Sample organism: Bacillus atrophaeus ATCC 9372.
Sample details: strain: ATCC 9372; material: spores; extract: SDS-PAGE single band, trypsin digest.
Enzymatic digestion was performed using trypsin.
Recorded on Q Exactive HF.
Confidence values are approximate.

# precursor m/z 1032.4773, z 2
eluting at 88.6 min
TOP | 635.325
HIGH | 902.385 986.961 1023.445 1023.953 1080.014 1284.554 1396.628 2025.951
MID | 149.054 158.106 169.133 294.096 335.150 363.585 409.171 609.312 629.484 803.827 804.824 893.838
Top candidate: SSYAMKIDFEQEPPMYK
Est. probability: 60%
Measured neutral mass: 2062.940 Da
Fragment matches: 409.17 b4; 635.33 y5; 1023.95 p-NH3^2; 1396.63 y11